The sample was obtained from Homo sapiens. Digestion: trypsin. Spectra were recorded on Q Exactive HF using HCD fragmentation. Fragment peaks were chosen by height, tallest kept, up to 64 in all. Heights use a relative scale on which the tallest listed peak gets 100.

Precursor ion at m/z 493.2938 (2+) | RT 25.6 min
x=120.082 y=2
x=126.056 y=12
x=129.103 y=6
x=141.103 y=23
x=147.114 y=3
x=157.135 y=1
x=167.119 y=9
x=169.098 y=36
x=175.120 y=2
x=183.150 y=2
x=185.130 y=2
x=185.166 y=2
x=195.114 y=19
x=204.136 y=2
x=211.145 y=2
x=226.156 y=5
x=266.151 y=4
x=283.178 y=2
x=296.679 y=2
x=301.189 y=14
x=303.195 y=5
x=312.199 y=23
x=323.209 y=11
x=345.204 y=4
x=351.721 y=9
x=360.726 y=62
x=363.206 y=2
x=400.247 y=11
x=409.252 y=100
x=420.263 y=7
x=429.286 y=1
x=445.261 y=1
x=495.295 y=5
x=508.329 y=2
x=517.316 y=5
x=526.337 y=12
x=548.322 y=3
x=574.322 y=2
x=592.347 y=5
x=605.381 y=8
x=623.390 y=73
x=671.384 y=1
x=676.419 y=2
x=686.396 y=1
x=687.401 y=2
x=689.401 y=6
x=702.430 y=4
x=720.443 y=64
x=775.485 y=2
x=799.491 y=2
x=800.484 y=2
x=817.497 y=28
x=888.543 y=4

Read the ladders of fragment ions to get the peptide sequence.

At charge 2+, a precursor m/z of 493.2938 gives a neutral mass of 984.573 Da.

y ladder as read from the C-terminus, with water plus a proton (19.018) as the base:
y1 147.114: +128.096 = K
y2 204.136: +57.022 = G
y3 301.189: +97.053 = P
y4 429.286: +128.097 = K
y5 526.337: +97.051 = P
y6 623.390: +97.053 = P
y7 720.443: +97.053 = P
y8 817.497: +97.054 = P
y9 888.543: +71.046 = A
Remaining mass between the last y ion and MH+: 97.04 = P

b series, reading in from the N-terminus, initial value a proton (1.007):
b2 169.098: +168.091 = a gap that fits A + P (order open)
b3 266.151: +97.053 = P
b4 363.206: +97.055 = P

The matching peptide is PAPPPPKPGK; 984.576 Da is its calculated mass.

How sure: confident, 99%
Fragment matches: 147.114 y1 | 204.136 y2 | 301.189 y3 | 429.286 y4 | 526.337 y5 | 623.390 y6 | 312.199 y6^2+ | 720.443 y7 | 360.726 y7^2+ | 817.497 y8 | 409.252 y8^2+ | 888.543 y9 | 169.098 b2 | 266.151 b3 | 363.206 b4 | 129.103 y1-H2O | 283.178 y3-H2O | 141.103 a2 | 167.119 internal PP-CO | 195.114 internal PP | 226.156 internal PK | 323.209 internal PPK | 420.263 internal PPPK | 517.316 internal PPPPK